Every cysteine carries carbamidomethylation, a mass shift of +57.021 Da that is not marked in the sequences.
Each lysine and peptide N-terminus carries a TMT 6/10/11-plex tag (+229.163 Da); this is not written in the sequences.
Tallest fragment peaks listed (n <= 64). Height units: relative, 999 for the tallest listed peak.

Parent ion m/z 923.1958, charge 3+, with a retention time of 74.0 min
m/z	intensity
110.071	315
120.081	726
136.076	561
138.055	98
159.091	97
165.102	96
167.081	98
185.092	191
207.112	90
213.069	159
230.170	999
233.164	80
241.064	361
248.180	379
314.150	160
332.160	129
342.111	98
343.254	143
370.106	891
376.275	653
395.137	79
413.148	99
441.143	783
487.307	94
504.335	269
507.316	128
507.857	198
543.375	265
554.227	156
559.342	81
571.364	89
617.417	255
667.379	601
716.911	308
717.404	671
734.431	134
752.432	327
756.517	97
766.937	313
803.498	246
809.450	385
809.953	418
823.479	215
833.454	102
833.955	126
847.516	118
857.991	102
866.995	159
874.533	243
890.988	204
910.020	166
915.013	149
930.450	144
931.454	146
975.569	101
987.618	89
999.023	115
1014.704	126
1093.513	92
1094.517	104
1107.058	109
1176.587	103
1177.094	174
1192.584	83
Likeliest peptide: NKPGVYTDVANYLAWIQK [99%]
Modifications: only the fixed ones | Elemental formula: C121[13C]12H206N27[15N]3O33 | Calculated monoisotopic mass: 2766.5677 Da | Precursor mass error: -0.8 ppm | Share of listed intensity explained: 38% | Backbone bonds with an ion: 11 of 17 | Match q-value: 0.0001 | Source protein: Coagulation factor XII (F12, Q80YC5) | Measured neutral mass: 2766.566 Da
Assigned peaks: 230.170 is cleaved tag, 376.275 is y1, 667.379 is b8(2+), 136.076 is immonium Y, 809.953 is b11(2+) iso1, 809.450 is b11(2+), 752.432 is b10(2+), 716.911 is b9(2+), 504.335 is y2, 617.417 is y3, 803.498 is y4, 874.533 is y5, 890.988 is b12(2+), 159.091 is immonium W, 487.307 is y2-NH3, 987.618 is y6, 559.342 is b6(2+)

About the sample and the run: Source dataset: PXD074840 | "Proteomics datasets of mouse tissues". Origin (species): Mus musculus. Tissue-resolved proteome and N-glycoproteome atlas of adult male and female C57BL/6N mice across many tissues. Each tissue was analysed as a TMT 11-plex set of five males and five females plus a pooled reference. Conditions of this sample: strain: C57BL/6N; sex: male and female mixed in TMT set. The sample was digested using trypsin. Mass spectrometer Orbitrap Exploris 240, fragmentation HCD.